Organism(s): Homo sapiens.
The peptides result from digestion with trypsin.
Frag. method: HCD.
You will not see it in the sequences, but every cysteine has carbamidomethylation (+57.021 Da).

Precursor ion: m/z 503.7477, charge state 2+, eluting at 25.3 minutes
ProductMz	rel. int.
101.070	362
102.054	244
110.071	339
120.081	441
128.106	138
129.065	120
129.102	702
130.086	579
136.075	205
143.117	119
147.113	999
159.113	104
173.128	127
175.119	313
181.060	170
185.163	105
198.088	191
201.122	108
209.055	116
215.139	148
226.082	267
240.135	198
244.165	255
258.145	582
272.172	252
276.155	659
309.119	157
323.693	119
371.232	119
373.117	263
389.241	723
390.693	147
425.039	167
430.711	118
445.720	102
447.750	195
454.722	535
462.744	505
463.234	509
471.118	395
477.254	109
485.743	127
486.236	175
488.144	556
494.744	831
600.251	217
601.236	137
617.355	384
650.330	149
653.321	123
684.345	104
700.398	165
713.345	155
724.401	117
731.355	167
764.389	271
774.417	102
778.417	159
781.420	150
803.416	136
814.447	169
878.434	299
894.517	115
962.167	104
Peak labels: 147.113 y1; 494.744 parent-H2O++; 389.241 y3; 129.102 y1-H2O; 276.155 y2; 258.145 y2-H2O; 130.086 y1-NH3; 488.144 b4-NH3; 617.355 y5; 101.070 a1; 878.434 y7; 764.389 y6; 226.082 b2-NH3; 373.117 b3-NH3; 102.054 imm E; 600.251 b5-H2O; 601.236 b5-NH3; 371.232 y3-H2O; 430.711 y7-H2O++
Call: QNM[Oxidation]DLLEK (secure)
Mods: oxidation on M3; Monoisotopic mass: 1005.4801 Da; Precursor mass error: +0.7 ppm; Intensity explained: 49%; Source protein: TBC1 domain family member 4 (TBC1D4, O60343); Taxon: Homo sapiens; Measured neutral mass: 1005.481 Da